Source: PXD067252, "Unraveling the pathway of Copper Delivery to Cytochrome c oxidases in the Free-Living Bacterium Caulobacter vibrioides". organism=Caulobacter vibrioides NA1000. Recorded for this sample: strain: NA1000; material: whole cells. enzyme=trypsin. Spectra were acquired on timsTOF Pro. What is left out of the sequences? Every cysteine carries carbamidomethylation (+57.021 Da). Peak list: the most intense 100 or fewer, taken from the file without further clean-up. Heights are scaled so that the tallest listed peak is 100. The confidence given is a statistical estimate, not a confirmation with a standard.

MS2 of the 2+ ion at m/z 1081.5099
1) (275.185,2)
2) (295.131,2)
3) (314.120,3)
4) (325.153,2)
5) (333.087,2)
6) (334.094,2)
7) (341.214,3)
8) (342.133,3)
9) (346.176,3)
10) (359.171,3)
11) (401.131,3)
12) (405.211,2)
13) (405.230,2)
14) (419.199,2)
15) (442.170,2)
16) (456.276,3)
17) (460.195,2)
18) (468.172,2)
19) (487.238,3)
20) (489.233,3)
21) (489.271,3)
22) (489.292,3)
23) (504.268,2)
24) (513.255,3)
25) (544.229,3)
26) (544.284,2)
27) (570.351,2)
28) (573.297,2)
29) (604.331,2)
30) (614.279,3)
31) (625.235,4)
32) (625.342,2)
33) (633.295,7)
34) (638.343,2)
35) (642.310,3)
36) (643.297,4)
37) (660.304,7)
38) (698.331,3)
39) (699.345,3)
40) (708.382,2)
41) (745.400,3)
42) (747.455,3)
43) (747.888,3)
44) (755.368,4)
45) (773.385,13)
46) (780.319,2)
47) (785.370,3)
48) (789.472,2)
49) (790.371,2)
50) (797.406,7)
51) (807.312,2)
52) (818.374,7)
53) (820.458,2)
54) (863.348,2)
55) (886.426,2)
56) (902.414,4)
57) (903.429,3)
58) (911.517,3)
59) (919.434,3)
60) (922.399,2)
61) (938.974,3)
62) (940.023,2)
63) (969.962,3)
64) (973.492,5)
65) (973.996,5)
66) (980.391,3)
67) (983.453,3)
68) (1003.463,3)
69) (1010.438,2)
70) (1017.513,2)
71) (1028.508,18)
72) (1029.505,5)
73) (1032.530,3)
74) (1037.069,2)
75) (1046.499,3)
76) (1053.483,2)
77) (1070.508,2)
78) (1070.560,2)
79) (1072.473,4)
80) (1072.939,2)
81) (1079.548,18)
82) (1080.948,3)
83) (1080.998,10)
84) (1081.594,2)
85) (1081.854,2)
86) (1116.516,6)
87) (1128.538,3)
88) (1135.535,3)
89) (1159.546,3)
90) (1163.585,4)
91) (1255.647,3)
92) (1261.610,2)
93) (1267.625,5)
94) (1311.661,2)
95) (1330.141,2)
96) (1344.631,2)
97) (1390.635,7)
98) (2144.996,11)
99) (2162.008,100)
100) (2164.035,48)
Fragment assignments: 818.374 is y7, 1028.508 is y9, 1159.546 is y10, 333.087 is b3, 660.304 is b6, 773.385 is b7, 902.414 is b8, 1003.463 is b9, 1344.631 is b12, 614.279 is y5-H2O, 755.368 is b7-H2O, 1116.516 is b10-H2O, 2162.008 is parent, 1029.505 is y9 13C
Peptide: GCDITLIETMPLGEVDQDR
Posterior probability: 90%
Theoretical neutral mass: 2161.0031 Da | Explained intensity: 36% | Cleavages seen: 7 of 18 | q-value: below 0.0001 | Species: Caulobacter vibrioides | Residues whose order the peaks leave open: G1-D3, I4-L6, P11-L12, G13-R19